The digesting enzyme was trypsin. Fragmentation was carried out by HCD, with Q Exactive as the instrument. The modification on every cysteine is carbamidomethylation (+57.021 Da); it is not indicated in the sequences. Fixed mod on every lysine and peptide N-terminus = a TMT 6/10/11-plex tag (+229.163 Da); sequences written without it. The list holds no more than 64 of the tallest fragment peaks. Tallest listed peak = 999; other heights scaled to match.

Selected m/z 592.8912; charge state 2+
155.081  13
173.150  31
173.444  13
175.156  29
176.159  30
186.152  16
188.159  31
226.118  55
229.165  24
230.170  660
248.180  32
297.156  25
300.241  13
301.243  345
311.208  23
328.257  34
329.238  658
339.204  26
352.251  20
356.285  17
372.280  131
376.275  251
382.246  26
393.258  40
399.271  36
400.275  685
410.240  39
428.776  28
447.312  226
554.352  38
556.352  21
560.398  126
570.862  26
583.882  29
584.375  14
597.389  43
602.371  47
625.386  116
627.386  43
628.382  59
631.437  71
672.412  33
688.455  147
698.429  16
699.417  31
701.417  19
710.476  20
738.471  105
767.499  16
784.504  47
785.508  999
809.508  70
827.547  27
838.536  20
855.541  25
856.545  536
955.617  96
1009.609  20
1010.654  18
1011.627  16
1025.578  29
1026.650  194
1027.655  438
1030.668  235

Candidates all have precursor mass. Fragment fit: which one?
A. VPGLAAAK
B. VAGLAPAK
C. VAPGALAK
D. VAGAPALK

C; VAPGALAK.

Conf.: 99%
Assignments:
376.275  y1 +K
447.312  y2 +A
560.398  y3 +L
631.437  y4 +A
688.455  y5 +G
785.508  y6 +P
393.258  y6^2
856.545  y7 +A
428.776  y7^2
329.238  b1 +V
400.275  b2 +A
554.352  b4 +PG
625.386  b5 +A
738.471  b6 +L
809.508  b7 +A
301.243  a1
372.280  a2
597.389  a5
710.476  a6
583.882  precursor-H2O^2
584.375  precursor-NH3^2
155.081  internal-PG
226.118  internal-APG
297.156  internal-APGA
339.204  internal-PGAL
410.240  internal-PGALA
230.170  cleaved tag